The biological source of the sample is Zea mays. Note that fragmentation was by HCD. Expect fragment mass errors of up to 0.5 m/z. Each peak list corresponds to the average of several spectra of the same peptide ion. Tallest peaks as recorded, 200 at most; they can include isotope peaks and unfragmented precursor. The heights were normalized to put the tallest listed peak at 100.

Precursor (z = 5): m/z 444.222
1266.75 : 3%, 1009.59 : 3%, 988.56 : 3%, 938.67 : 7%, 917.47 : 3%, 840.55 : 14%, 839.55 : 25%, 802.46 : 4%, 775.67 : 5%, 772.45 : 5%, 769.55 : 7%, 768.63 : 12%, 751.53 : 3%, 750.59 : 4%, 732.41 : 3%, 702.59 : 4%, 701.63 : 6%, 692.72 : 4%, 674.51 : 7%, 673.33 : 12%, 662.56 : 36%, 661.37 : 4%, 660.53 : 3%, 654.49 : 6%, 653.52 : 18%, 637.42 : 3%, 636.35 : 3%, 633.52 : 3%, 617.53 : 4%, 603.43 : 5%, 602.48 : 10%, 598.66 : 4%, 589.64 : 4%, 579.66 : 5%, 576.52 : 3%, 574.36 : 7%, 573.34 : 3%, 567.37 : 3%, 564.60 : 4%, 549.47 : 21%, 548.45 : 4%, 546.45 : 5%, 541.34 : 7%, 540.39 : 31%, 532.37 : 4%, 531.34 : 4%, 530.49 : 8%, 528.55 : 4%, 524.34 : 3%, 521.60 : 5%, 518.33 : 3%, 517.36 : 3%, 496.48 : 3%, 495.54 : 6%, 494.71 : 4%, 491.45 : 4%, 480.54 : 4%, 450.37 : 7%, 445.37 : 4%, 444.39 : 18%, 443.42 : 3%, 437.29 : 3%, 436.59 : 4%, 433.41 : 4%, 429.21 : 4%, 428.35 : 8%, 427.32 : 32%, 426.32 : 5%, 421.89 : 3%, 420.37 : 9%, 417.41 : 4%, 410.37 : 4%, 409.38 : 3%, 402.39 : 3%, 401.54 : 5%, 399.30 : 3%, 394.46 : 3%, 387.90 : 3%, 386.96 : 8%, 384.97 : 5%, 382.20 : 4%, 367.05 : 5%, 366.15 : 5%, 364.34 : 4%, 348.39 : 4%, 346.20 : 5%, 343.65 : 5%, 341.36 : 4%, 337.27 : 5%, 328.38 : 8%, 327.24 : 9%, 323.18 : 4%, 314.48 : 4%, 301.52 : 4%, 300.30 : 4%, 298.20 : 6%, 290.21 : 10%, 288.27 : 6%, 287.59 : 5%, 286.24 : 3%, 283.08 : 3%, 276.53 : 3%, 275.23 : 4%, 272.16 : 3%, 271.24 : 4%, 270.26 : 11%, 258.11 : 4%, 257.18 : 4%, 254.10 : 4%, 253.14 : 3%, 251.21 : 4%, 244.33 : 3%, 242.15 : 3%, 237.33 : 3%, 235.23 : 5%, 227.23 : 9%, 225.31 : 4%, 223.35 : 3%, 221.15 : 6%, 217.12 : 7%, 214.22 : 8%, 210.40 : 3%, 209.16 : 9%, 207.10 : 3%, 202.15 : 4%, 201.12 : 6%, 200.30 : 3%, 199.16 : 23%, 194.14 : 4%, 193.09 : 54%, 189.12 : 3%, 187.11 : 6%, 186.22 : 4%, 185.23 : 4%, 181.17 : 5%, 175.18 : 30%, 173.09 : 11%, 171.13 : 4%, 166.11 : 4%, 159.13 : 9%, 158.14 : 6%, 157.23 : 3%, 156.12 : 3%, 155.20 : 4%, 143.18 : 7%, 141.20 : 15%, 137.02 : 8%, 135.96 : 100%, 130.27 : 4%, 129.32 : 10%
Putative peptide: GYADTVAHHAGQAVADILHDR [high]
Modifications: none; Formula: C95H145N31O31; Monoisotopic mass: 2216.0723 Da; Matched intensity: 27%; Backbone bonds with an ion: 10 of 20; Residues whose order the peaks leave open: G1-Y2, A3-Q12
Explained peaks:
175.18	y1
193.09	a2
221.15	b2
290.21	y2
327.24	y5^2
420.37	y7^2
427.32	y3
428.35	y3 13C
540.39	y4
541.34	y4 13C
653.52	y5
654.49	y5 13C
768.63	y6
769.55	y6 13C
839.55	y7
840.55	y7 13C
938.67	y8
1009.59	y9